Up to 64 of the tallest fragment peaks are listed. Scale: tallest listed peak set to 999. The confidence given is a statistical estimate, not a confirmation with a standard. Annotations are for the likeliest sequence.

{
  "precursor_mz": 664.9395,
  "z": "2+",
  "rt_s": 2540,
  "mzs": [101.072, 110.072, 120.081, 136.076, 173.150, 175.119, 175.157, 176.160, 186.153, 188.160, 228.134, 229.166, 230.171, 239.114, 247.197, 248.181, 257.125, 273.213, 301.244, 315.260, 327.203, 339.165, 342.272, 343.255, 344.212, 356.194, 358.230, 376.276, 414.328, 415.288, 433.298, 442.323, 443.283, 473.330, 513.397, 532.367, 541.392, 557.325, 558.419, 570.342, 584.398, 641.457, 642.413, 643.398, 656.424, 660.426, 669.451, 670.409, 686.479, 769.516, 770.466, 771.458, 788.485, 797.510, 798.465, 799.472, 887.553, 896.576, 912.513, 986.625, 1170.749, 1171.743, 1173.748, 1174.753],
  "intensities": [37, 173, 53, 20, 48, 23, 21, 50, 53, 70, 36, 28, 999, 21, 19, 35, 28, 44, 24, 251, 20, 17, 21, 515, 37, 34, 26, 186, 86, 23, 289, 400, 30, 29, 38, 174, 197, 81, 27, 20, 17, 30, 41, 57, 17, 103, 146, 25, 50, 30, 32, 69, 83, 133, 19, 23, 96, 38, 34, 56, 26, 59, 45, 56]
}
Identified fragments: 376.276 y1+, 433.298 y2+, 532.367 y3+, 660.426 y4+, 788.485 y5+, 887.553 y6+, 986.625 y7+, 343.255 b1+, 442.323 b2+, 541.392 b3+, 669.451 b4+, 797.510 b5+, 896.576 b6+, 415.288 y2-H2O+, 642.413 y4-H2O+, 643.398 y4-NH3+, 771.458 y5-NH3+, 315.260 a1+, 414.328 a2+, 513.397 a3+, 641.457 a4+, 769.516 a5+, 656.424 precursor-NH3++, 228.134 VQ internal, 257.125 QQ internal, 327.203 VVQ internal, 356.194 VQQ internal, 101.072 Q immonium, 230.171 whole tag
Plausible peptides:
- (tmt)-LVVQQVGK(tmt) [secure, 99%]
Chemical formula: C55[13C]8H111N13[15N]2O15
Calculated mass: 1327.8593 Da
Share of listed intensity explained: 76%
Taxon: Mus musculus
Observed mass: 1327.864 Da

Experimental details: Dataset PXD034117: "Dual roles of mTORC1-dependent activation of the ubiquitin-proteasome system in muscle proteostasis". Derived from Mus musculus. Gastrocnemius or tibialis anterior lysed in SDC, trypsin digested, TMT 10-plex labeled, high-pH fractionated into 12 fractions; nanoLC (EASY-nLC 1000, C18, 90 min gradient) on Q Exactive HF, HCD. Experimental condition: material: skeletal muscle. Protease for the digest: trypsin. The mass spectrometer was Q Exactive HF.